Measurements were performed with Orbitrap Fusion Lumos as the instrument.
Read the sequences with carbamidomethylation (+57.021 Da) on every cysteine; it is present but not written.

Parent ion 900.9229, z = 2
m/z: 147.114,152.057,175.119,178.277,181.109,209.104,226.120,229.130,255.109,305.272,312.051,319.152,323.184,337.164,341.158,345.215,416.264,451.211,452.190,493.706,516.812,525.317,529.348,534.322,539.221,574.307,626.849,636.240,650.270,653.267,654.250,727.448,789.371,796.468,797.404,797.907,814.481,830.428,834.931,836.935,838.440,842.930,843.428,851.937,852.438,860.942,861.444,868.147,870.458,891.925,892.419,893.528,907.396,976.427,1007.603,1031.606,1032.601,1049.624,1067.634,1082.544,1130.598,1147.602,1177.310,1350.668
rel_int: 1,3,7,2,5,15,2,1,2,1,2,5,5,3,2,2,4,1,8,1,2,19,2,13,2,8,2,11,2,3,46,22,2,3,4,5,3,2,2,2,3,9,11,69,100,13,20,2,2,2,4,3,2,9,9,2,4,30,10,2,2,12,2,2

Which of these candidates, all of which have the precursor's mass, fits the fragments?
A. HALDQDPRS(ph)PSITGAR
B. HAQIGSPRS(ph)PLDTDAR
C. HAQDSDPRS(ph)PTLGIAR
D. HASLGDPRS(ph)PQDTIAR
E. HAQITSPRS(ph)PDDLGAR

(C)
Matched b and y ion counts: 2 for A, 3 for B, 12 for C, 2 for D and 4 for E.

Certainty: secure
Matched peaks: y1+ at 175.119 | y4+ at 416.264 | y5+ at 529.348 | y7+ at 727.448 | y10+ at 1147.602 | y10++ at 574.307 | b2+ at 209.104 | b3+ at 337.164 | b4+ at 452.190 | b5+ at 539.221 | b6+ at 654.250 | b8+ at 907.396 | y2-NH3+ at 229.130 | y8-H3PO4+ at 796.468 | y10-H3PO4+ at 1049.624 | y10-H3PO4++ at 525.317 | b3-H2O+ at 319.152 | b6-H2O+ at 636.240 | b9-H3PO4+ at 976.427 | a2+ at 181.109 | p-H3PO4++ at 851.937 | p-H2O++ at 891.925 | p-NH3++ at 892.419 | p-H3PO4++ iso1 at 852.438